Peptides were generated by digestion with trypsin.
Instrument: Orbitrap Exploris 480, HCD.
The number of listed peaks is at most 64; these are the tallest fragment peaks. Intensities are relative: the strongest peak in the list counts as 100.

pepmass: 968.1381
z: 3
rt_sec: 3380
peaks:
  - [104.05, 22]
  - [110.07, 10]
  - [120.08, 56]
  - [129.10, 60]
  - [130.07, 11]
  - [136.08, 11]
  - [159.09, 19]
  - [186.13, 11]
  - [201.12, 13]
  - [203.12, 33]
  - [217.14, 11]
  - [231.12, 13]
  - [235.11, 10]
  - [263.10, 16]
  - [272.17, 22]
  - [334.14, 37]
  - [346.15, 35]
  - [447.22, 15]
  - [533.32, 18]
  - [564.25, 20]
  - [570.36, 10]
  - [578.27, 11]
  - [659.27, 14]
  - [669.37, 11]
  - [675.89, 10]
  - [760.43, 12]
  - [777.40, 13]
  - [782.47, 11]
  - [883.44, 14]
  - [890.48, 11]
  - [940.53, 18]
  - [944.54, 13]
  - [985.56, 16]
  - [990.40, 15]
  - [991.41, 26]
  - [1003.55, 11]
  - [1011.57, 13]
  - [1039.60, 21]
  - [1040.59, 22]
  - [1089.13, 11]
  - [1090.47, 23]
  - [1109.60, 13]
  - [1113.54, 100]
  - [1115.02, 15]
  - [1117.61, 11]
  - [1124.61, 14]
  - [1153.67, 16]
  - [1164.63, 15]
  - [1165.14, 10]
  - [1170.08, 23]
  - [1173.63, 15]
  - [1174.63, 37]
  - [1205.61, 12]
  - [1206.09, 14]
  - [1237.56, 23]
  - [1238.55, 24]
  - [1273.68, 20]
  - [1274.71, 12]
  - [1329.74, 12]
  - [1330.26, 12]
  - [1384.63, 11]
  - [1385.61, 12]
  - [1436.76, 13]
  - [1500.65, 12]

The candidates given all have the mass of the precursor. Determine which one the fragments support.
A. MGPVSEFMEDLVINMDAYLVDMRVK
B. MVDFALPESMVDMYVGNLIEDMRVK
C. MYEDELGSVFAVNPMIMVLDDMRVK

MVDFALPESMVDMYVGNLIEDMRVK, listed as B. In terms of matched b and y ions, the counts are 2 for A, 14 for B and 1 for C.

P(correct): 99%
Matched peaks: {"y(19)++": 1113.54, "y(1)-H2O+": 129.10, "immonium F": 120.08, "y(10)+": 1174.63, "internal-DFA": 334.14, "b(3)+": 346.15, "a(2)+": 203.12, "y(20)++": 1170.08, "immonium M": 104.05, "y(11)+": 1273.68, "b(5)+": 564.25, "y(4)+": 533.32, "y(8)-H2O+": 985.56, "internal-DFAL": 447.22, "internal-PESMVD": 659.27, "y(6)+": 777.40, "b(2)+": 231.12, "y(12)+": 1436.76, "y(21)++": 1205.61, "y(8)+": 1003.55, "y(9)+": 1117.61, "y(7)+": 890.48, "immonium Y": 136.08}